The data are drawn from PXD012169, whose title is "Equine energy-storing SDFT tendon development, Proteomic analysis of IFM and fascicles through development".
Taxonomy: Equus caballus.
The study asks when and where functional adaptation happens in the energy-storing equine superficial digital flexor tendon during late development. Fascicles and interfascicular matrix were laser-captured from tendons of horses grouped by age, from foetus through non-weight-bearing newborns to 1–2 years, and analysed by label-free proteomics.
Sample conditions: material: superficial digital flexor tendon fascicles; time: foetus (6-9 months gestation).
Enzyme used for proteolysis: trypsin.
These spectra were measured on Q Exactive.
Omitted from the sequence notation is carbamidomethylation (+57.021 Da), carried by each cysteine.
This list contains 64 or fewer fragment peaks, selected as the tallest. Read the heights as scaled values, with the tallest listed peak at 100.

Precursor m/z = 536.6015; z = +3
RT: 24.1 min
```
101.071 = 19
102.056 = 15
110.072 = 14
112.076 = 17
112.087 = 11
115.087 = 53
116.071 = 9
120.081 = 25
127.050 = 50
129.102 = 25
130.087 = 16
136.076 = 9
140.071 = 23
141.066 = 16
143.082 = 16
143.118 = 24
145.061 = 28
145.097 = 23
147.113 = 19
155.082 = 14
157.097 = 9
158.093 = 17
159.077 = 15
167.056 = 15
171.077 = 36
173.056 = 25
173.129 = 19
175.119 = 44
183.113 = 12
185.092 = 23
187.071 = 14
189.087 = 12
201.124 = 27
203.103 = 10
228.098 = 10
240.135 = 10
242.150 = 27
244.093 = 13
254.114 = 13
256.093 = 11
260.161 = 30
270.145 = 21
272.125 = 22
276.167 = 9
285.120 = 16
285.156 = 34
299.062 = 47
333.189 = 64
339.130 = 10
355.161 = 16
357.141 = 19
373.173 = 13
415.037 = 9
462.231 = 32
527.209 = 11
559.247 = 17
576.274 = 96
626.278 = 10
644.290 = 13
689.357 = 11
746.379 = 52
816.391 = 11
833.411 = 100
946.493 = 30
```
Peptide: GDTTSTVLSGLNEGTR (prob. 0.99)
Chemical formula: C64H110N20O28
Matched intensity: 43%
Protein: Collagen alpha-1(XII) chain (COL12A1, A0A3Q2HPX3)
Location: 863-878
Protein's organism: Equus caballus
Order not fixed by the main ion series: G1-D2, T3-V7
Peak labels: Imm-E (102.056), Imm-R-NH3 (112.087), a(2) (145.061), y(1)-NH3 (158.093), b(2) (173.056), y(1) (175.119), b(3)-H2O (256.093), y(2) (276.167), int GLN (285.156), y(3) (333.189), b(4)-H2O (357.141), y(4) (462.231), y(5)-NH3 (559.247), y(5) (576.274), b(7)-H2O (644.290), y(6) (689.357), y(7) (746.379), y(8)-NH3 (816.391), y(8) (833.411), y(9) (946.493)